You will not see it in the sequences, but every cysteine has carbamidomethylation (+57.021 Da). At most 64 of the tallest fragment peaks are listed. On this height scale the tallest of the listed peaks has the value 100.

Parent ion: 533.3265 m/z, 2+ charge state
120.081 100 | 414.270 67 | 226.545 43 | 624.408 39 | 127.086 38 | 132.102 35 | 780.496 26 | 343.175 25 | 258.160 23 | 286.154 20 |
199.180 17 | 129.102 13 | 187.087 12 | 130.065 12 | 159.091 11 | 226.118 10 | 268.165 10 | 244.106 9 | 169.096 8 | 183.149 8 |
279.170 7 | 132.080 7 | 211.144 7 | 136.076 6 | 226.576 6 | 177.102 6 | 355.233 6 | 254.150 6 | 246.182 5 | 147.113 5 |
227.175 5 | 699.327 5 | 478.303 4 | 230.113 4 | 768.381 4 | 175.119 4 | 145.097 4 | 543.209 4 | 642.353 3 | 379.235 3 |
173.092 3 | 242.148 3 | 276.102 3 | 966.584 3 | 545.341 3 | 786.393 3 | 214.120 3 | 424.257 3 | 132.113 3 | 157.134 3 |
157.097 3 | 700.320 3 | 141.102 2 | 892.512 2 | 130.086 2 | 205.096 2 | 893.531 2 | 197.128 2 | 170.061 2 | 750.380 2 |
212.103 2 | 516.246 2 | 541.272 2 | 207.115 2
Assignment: VWGVPIPAVK [confident]
Modifications: none
Chemical formula: C53H84N12O11
Calculated mass: 1064.6383 Da
Precursor mass error: +0.2 ppm
Share of listed intensity explained: 38%
From protein: Isoleucine--tRNA ligase (ileS, Q9XDB4)
Position in protein: 453-462
Protein's organism: Fervidobacterium pennivorans
Annotation: {"y1-H2O": 129.102, "y1-NH3": 130.086, "y1": 147.113, "imm. W": 159.091, "y2": 246.182, "int GVP": 254.150, "a2": 258.160, "int PAV": 268.165, "b2": 286.154, "b3": 343.175, "int PIPA": 379.235, "y4": 414.270, "int PIPAV": 478.303, "y6": 624.408, "y8": 780.496, "y9": 966.584}

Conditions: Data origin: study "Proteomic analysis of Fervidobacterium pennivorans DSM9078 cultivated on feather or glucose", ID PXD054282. The sample analysed here came from Fervidobacterium pennivorans DSM 9078. Experimental condition: strain: DSM 9078; genome: CP003260. The digest was prepared with trypsin. Mass spectrometer used: Orbitrap Exploris 480.